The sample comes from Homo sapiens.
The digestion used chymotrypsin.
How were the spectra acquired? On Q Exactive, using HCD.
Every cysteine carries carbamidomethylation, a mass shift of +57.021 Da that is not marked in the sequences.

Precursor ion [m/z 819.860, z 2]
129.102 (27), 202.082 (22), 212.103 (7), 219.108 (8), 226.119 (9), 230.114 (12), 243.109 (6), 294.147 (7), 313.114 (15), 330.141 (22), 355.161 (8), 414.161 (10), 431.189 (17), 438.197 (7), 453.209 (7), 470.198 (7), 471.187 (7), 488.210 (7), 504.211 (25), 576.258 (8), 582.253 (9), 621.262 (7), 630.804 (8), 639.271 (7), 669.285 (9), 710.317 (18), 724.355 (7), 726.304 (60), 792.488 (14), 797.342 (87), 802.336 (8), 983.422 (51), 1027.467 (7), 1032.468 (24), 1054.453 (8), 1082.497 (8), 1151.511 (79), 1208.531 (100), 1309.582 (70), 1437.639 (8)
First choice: SNQTGPAWAGSERDY [secure, 99%]
Elemental formula: C69H99N21O26
Calculated mass: 1637.7070 Da
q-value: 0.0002
Protein match: Eukaryotic translation initiation factor 2 subunit 2 (EIF2S2, P20042)
Residues: 160-174
Neutral mass: 1637.705 Da
Residues whose order the peaks leave open: S1-N2, R13-Y15
Ion assignments: 202.082 (b2); 212.103 (internal QT-H2O); 226.119 (internal GPA); 230.114 (internal QT); 243.109 (internal NQ); 313.114 (b3-NH3); 330.141 (b3); 414.161 (b4-NH3); 431.189 (b4); 453.209 (y3); 470.198 (b5-H2O); 471.187 (b5-NH3); 488.210 (b5); 576.258 (y10++); 582.253 (y4); 639.271 (b7-NH3); 669.285 (y5); 710.317 (y13-H2O++); 726.304 (y6); 797.342 (y7); 983.422 (y8); 1054.453 (y9); 1151.511 (y10); 1208.531 (y11); 1309.582 (y12); 1437.639 (y13)